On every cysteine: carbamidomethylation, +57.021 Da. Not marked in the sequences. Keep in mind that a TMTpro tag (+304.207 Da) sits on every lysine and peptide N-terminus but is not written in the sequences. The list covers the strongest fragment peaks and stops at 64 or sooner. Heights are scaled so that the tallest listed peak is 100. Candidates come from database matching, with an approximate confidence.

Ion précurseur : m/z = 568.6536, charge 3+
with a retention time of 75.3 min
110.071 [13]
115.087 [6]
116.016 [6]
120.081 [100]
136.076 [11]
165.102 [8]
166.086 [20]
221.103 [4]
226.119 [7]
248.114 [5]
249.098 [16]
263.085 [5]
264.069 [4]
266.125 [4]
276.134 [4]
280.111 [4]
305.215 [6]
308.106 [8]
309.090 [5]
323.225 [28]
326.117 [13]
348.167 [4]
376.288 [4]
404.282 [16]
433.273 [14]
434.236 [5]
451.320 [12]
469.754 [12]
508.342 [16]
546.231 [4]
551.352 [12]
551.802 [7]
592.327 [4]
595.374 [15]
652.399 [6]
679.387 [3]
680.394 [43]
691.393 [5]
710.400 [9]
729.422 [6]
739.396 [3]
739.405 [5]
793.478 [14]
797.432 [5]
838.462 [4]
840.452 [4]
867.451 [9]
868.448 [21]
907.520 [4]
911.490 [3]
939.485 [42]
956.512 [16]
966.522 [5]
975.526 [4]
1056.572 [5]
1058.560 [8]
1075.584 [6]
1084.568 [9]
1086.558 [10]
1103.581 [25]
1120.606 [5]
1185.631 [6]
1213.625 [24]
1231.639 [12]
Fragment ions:
451.32  y1
508.34  y2
595.37  y3
710.40  y4
797.43  y5
404.28  b1
551.35  b2
680.39  b3
793.48  b4
907.52  b5
376.29  a1
652.40  a3
120.08  F immonium
305.22  cleaved tag
Proposed peptide: VFELNSDSGK
How sure: 99%
Chemical formula: C63[13C]14H124N14[15N]4O24; Intensity explained: 36%; Protein match: BSD domain containing 1 (Bsdc1, A0A8I6AS17); Location: 371-380; Species: Rattus norvegicus; Order not fixed by the main ion series: none

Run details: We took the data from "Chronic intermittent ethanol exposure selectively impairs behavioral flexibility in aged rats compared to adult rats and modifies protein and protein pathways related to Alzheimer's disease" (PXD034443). Sample source (organism): Rattus norvegicus. Experimental condition: material: hippocampus; time: young adult (8 weeks old at start); tmt mix: ethanol gavage and water gavage rats; fraction: 5. The digestion used trypsin. The mass spectrometer used for acquisition was Q Exactive HF.